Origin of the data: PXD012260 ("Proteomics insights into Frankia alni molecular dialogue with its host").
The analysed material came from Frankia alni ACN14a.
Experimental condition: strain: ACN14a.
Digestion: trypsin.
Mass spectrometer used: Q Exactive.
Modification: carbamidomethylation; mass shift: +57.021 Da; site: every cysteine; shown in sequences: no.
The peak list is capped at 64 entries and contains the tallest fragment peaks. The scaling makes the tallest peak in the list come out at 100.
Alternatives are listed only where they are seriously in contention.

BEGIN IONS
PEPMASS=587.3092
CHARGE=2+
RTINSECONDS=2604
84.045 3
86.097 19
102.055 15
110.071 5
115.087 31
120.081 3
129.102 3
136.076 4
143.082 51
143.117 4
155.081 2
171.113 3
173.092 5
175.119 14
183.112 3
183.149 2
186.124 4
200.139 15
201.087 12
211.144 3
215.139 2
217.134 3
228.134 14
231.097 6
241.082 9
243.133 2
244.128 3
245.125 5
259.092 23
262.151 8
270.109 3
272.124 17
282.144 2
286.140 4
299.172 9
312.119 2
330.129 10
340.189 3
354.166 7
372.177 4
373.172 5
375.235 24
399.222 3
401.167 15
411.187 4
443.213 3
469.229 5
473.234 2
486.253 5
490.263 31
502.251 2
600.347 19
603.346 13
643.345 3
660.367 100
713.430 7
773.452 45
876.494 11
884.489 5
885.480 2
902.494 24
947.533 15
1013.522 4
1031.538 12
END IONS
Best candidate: AAEELGIDLSR
Confidence: 99%
Modifications: none | Chemical formula: C49H84N14O19 | Precursor error: +0.1 ppm | Intensity explained: 79% | Bond coverage: 9 of 10 | From protein: DNA-directed RNA polymerase subunit beta (rpoB, Q0RRT0) | Neutral mass: 1172.604 Da | Stretches of unproven order: none
Ion assignments: 84.05 imm E-H2O; 86.10 imm L/I; 102.06 imm E; 115.09 a2; 143.08 b2; 143.12 internal LG-CO; 171.11 internal LG; 173.09 internal AE-CO; 175.12 y1; 201.09 internal AE; 215.14 internal EL-CO; 231.10 internal EE-CO; 241.08 internal EE-H2O; 243.13 internal EL; 244.13 a3; 245.13 y2-NH3; 259.09 internal EE; 262.15 y2; 272.12 b3; 286.14 internal GID; 312.12 internal AEE-H2O; 330.13 internal AEE; 354.17 internal EEL-H2O; 372.18 internal EEL; 373.17 a4; 375.24 y3; 399.22 internal LGID; 401.17 b4; 443.21 internal AEEL; 473.23 y4-NH3; 490.26 y4; 603.35 y5; 643.35 y6-NH3; 660.37 y6; 773.45 y7; 884.49 y8-H2O; 902.49 y8; 1013.52 y9-H2O; 1031.54 y9
Further peaks fit a co-eluting peptide: NLAYLPAGVTR, 2+, precursor 587.83. Ions: 228.13 b2; 299.17 b3; 600.35 y6; 713.43 y7; 876.49 y8; 947.53 y9